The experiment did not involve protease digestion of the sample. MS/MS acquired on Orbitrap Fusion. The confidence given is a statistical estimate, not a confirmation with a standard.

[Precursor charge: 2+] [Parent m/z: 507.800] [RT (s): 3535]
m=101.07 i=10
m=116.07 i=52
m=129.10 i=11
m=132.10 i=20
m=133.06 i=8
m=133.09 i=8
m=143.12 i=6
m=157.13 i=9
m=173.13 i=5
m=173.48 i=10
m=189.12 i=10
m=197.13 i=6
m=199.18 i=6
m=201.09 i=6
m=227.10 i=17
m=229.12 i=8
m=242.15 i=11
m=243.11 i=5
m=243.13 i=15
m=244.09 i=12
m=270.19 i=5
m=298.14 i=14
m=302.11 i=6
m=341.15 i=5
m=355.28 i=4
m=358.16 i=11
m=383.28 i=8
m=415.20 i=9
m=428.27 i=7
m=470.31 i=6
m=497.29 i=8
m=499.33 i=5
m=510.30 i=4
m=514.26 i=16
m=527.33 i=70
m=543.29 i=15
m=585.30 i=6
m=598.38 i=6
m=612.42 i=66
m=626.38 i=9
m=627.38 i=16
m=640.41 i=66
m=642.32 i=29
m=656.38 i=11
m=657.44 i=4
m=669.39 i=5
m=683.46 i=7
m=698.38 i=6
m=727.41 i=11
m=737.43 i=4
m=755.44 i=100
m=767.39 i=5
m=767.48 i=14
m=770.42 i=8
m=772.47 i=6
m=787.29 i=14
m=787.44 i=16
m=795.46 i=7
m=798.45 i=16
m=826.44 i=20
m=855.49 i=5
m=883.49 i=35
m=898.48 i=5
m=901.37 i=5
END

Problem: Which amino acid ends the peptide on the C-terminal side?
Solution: Leucine or isoleucine (L/I)

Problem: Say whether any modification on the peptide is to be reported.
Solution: No, nothing to report.

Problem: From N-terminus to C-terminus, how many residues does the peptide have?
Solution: Number of residues: 9.

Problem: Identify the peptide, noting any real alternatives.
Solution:
#1 RIISGIDQL, near certain

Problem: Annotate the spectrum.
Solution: 101.07 = imm. Q | 132.10 = y1 | 242.15 = y2-H2O | 243.13 = y2-NH3 | 270.19 = b2 | 355.28 = a3 | 358.16 = y3-NH3 | 383.28 = b3 | 470.31 = b4 | 499.33 = a5 | 510.30 = b5-NH3 | 527.33 = b5 | 612.42 = a6 | 640.41 = b6 | 737.43 = b7-H2O | 755.44 = b7 | 883.49 = b8
Apparently also in the isolation window: KLWDIGGQP, charge 2, m/z 507.27; its peaks: 116.07 = y1 | 428.27 = b3 | 543.29 = b4 | 656.38 = b5 | 770.42 = b7 | 898.48 = b8